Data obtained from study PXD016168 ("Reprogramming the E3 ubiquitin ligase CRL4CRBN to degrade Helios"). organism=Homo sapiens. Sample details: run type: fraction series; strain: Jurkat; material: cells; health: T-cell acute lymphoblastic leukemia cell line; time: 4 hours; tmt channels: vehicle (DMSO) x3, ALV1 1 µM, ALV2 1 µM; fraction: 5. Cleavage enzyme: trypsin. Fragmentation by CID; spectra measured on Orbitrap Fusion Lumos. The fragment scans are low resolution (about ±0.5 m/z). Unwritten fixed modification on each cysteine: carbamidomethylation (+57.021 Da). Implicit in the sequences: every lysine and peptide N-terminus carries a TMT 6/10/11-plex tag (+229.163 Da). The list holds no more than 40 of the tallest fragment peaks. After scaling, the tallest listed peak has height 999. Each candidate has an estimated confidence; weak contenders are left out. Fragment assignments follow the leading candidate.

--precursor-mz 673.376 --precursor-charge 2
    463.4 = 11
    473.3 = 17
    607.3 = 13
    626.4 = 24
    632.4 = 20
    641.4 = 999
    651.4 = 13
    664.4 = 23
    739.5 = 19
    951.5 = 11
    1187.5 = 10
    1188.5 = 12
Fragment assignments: y2 463.4, b3 607.3, y3 626.4, precursor-H2O²⁺ 664.4
Likeliest peptide: TM[Oxidation]EIYSK - high, 90%
Modified residues: oxidation on M2 | Molecular formula: C54[13C]8H102N10[15N]2O18S | Calculated mass: 1344.7365 Da | Matched intensity: 6% | From protein: Replication factor C subunit 2 (RFC2, P35250) | Residues: 157-163 | Species: Homo sapiens | Neutral mass: 1344.737 Da